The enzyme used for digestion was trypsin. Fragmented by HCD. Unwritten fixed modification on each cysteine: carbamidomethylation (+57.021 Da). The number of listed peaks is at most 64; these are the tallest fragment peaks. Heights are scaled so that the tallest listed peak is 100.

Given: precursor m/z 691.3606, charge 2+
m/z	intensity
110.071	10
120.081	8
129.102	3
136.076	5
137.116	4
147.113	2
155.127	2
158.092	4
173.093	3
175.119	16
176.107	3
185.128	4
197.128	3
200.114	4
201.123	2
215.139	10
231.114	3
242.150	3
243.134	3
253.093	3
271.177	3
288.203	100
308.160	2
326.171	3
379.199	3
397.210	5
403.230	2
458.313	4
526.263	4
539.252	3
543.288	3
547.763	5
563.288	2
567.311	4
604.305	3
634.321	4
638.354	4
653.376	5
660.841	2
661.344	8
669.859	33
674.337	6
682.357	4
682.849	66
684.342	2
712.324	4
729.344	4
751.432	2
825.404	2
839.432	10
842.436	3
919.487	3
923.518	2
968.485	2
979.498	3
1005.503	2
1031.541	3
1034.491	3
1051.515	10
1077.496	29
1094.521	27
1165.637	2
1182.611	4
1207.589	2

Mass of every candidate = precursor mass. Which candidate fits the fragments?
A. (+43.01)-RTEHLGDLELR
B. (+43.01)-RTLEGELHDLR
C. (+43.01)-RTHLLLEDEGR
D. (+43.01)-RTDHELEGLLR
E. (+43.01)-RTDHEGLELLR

B, peptide (+43.01)-RTLEGELHDLR. Match counts for b and y ions: 8 for A, 15 for B, 5 for C, 9 for D and 8 for E.

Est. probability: 0.99
Fragment ions:
| m/z | ion |
|---|---|
| 288.203 | y2 |
| 682.849 | prec-NH3++ |
| 1077.496 | b9-NH3 |
| 1094.521 | b9 |
| 175.119 | y1 |
| 110.071 | immonium H |
| 839.432 | y7 |
| 215.139 | internal TL |
| 547.763 | b9++ |
| 653.376 | y5 |
| 526.263 | b4-NH3 |
| 1182.611 | y10 |
| 729.344 | b6 |
| 158.092 | y1-NH3 |
| 200.114 | b1 |
| 712.324 | b6-NH3 |
| 682.357 | prec-H2O++ |
| 979.498 | b8 |
| 243.134 | internal LE |
| 842.436 | b7 |
| 271.177 | y2-NH3 |
| 539.252 | b9-NH3++ |
| 543.288 | b4 |
| 197.128 | internal TL-H2O |
| 253.093 | internal HD |
| 604.305 | b10++ |
| 825.404 | b7-NH3 |
| 403.230 | y3 |
| 968.485 | y8 |